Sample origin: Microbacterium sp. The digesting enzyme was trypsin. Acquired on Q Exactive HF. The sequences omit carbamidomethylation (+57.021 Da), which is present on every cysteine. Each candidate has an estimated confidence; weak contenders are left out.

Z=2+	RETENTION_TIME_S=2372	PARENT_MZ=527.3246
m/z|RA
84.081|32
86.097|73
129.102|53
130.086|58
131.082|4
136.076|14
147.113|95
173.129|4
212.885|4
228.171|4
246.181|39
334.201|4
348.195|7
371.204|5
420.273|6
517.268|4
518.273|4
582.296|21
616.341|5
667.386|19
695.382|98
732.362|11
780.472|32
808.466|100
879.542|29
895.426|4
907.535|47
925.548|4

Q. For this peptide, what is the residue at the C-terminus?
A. Lysine (K)

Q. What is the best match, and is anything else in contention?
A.
#1 VDRPNLLVK [almost certain]

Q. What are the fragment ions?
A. 808.466 -> b7, 695.382 -> b6, 147.113 -> y1, 86.097 -> imm L/I, 130.086 -> y1-NH3, 129.102 -> y1-H2O, 907.535 -> b8, 246.181 -> y2, 780.472 -> a7, 84.081 -> imm K-NH3, 879.542 -> a8, 582.296 -> b5, 667.386 -> a6, 348.195 -> b6++, 420.273 -> y7++, 371.204 -> b3, 228.171 -> y2-H2O

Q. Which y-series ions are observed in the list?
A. y1, y2 and y7.